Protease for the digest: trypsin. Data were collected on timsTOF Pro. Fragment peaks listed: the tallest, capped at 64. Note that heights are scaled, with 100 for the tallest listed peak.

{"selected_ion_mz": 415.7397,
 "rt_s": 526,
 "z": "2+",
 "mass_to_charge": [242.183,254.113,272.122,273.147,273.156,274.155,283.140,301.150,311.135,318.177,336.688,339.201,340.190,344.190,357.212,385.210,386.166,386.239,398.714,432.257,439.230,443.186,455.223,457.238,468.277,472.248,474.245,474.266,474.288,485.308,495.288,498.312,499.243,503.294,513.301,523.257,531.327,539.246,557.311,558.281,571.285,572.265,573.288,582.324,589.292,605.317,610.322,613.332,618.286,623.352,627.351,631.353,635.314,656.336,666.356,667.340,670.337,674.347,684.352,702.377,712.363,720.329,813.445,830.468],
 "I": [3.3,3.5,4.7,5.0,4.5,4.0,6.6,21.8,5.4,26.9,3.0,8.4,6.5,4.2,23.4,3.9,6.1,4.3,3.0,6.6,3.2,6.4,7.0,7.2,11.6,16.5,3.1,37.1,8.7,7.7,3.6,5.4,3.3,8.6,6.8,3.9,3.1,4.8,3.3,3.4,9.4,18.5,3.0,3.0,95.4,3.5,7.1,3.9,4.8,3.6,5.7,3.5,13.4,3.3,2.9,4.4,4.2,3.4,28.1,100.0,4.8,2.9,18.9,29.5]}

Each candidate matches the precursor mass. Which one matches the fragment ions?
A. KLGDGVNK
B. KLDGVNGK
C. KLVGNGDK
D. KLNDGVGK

Choose B, KLDGVNGK. Matching b and y ions: 3 for A, 7 for B, 3 for C and 4 for D.

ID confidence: very high
Matched peaks:
mz,ion
242.183,b2
272.122,internal DGV
301.150,y3-NH3
318.177,y3
339.201,b3-H2O
340.190,b3-NH3
357.212,b3
385.210,internal LDGV
386.166,internal DGVN
457.238,y5-NH3
474.266,y5
485.308,a5
495.288,b5-H2O
513.301,b5
571.285,y6-H2O
572.265,y6-NH3
589.292,y6
610.322,b6-NH3
666.356,b7-H2O
667.340,b7-NH3
702.377,y7
830.468,precursor